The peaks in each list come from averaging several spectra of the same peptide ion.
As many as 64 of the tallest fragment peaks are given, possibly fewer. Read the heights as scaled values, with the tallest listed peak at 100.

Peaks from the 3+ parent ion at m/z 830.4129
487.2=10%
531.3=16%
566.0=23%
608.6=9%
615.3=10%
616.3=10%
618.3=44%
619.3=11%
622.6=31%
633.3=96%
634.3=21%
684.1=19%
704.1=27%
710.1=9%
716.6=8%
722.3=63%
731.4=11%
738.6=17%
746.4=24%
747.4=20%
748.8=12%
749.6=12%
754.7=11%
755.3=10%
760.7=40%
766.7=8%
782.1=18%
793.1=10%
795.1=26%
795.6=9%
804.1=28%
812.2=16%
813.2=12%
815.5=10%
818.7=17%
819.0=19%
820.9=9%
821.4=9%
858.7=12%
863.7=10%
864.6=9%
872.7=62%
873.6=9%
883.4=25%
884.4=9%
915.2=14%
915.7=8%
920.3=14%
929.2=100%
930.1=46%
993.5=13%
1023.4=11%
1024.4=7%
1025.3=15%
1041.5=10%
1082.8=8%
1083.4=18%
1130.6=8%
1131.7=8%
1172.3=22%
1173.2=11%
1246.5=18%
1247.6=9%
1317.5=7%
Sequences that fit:
* LPDDRGPLEHLYSLHIPNC[+57.0215]DK 99%
Modified residues: carbamidomethylation on C19 | Bonds covered: 11 of 20 | Taxon: Rattus norvegicus | Order not fixed by the main ion series: L1-P2, R5-E9, S13-L14, P17-D20
Peaks accounted for:
929.2  b16²⁺
633.3  y5
722.3  y18³⁺
872.7  b15²⁺
760.7  y19³⁺
622.6  b11²⁺
804.1  b14²⁺
704.1  b12²⁺
795.1  b14-H2O²⁺
883.4  y7
746.4  y6
566.0  b10²⁺
1172.3  b20²⁺
634.3  y5 isotope
1246.5  y10
1083.4  y9
1025.3  y17²⁺
993.5  b9
748.8  y12²⁺
1247.6  y10 isotope
884.4  y7 isotope
1082.8  y18²⁺
1130.6  b10

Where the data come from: Sampled organism(s): Rattus norvegicus. Which fragmentation method? CID. MS2 resolution: low (0.5 m/z tolerance).